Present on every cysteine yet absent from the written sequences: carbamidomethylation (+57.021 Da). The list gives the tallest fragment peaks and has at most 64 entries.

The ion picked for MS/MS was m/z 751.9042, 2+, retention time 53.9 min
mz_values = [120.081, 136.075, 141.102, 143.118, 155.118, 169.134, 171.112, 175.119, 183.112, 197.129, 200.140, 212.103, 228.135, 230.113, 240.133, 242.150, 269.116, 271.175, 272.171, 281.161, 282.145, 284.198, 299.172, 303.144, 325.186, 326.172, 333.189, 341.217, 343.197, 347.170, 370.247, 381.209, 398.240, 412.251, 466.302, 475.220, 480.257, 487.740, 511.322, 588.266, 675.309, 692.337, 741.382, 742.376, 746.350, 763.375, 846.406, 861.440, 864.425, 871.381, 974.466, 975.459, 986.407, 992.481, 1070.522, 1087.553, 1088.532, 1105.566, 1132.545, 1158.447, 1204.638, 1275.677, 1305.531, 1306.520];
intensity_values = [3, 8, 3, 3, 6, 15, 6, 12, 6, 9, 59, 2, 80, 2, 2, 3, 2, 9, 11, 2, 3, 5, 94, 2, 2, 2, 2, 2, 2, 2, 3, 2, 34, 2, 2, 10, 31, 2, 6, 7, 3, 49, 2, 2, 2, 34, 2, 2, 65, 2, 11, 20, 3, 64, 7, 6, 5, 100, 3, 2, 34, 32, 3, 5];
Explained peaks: y1 at 175.119, y3 at 333.189, y4 at 480.257, y6 at 692.337, y7 at 763.375, y8 at 864.425, y9 at 992.481, y10 at 1105.566, y11 at 1204.638, y12 at 1275.677, b2 at 228.135, b3 at 299.172, b4 at 398.240, b5 at 511.322, y6-NH3 at 675.309, y7-NH3 at 746.350, y8-H2O at 846.406, y9-H2O at 974.466, y9-NH3 at 975.459, y9-H2O++ at 487.740, y10-H2O at 1087.553, y10-NH3 at 1088.532, b3-H2O at 281.161, b3-NH3 at 282.145, a2 at 200.140, a3 at 271.175, a4 at 370.247, int(AV-CO) at 143.118, int(AV) at 171.112, int(QT-H2O) at 212.103, int(QT) at 230.113, int(LQ) at 242.150, int(IAV) at 284.198, int(LQT-H2O) at 325.186, int(VLQ) at 341.217, int(LQT) at 343.197, F immonium at 120.081
Match: NIAVLQTAPDFSAR (0.99)
Chemical formula: C66H107N19O21; Precursor error: +3.3 ppm; Matched intensity: 87%; From protein: Conserved domain protein (BruAb2_0638, Q577Y5); Location: 228-241; Protein's organism: Brucella abortus; Observed mass: 1501.794 Da

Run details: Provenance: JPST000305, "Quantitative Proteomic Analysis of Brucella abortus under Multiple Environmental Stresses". This one is from Brucella abortus. Conditions of this sample: strain: 104-M; material: cells. Peptides were produced with trypsin as the protease. Mass spectrometer used: Q Exactive.